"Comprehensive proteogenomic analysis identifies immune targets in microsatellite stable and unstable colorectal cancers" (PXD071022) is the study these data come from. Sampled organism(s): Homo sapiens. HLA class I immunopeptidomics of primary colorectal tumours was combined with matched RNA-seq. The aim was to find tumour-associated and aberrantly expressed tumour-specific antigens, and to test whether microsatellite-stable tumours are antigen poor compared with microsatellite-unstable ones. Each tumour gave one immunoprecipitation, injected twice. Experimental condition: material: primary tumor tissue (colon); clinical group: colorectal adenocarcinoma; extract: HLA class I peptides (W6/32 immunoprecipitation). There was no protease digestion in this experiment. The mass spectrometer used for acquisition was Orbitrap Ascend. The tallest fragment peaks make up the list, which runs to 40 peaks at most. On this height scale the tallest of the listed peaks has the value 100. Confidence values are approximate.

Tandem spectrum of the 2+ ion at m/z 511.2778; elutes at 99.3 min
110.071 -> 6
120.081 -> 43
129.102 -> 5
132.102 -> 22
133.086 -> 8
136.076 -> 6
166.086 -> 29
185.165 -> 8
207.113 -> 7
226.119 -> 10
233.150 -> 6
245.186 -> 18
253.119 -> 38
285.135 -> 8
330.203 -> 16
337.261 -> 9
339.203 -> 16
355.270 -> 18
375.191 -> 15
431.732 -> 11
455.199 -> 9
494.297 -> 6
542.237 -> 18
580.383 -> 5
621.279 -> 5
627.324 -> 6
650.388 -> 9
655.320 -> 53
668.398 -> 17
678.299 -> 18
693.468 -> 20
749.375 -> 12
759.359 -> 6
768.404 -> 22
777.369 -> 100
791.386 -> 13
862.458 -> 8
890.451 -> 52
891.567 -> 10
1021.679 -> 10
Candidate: GPAHWEVLL (very high, 98%)
Monoisotopic mass: 1020.5393 Da
Precursor mass error: +1.7 ppm
Intensity explained: 37%
Backbone bonds with an ion: 4 of 8
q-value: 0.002
Interpreted peaks: 132.102 = y1, 245.186 = y2, 226.119 = b3, 678.299 = b6, 777.369 = b7, 890.451 = b8, 759.359 = b7-H2O, 749.375 = a7, 862.458 = a8, 621.279 = internal PAHWE, 110.071 = immonium H
Likely co-fragmented peptide: KLIPQLPTL [z=2] - 233.150 = y2, 330.203 = y3, 355.270 = b3, 580.383 = b5, 668.398 = y6, 693.468 = b6, 891.567 = b8